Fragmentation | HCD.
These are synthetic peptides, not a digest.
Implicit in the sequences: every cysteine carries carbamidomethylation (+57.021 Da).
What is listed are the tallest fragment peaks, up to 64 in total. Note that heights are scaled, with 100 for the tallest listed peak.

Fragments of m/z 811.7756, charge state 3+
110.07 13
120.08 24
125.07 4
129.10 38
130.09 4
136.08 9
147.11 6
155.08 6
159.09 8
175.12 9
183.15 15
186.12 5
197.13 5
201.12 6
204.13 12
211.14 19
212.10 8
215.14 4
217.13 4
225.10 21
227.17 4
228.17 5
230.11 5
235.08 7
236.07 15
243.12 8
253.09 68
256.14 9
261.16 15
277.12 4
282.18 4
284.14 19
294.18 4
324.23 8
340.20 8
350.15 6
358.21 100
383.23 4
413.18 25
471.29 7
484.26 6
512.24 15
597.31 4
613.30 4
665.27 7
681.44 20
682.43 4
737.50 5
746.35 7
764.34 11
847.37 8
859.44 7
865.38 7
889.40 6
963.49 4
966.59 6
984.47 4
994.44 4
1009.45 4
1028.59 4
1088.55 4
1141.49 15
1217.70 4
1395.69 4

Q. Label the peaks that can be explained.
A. 147.11 y1; 204.13 y2; 261.16 y3; 358.21 y4; 471.29 y5; 681.44 y7; 966.59 y10; 253.09 b2; 350.15 b3; 665.27 b5; 764.34 b6; 865.38 b7; 1141.49 b9; 129.10 y1-H2O; 130.09 y1-NH3; 186.12 y2-H2O; 340.20 y4-H2O; 235.08 b2-H2O; 847.37 b7-H2O; 994.44 b8-H2O; 225.10 a2; 155.08 int PG; 183.15 int LP-CO; 201.12 int VT; 211.14 int LP; 212.10 int PGG; 227.17 int LL; 228.17 int VK; 256.14 int PW-CO; 277.12 int FE; 282.18 int ALP; 284.14 int PW; 324.23 int LPL; 383.23 int TALP; 413.18 int PWE; 613.30 int PWEVT; 110.07 H immonium; 120.08 F immonium; 159.09 W immonium

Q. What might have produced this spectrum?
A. DHPWEVTFEVVKTALPLLPGGK
Posterior probability: 99%
Other candidates: none in contention

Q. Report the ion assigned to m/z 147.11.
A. The peak at m/z 147.11 is assigned to y1, which represents the last residue (K), charge 1+.

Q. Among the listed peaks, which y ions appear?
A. y1, y2, y3, y4, y5, y7 and y10.

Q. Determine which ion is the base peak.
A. The peak at m/z 358.21 comes from y4, that is, the last 4 residues (PGGK), charge 1+.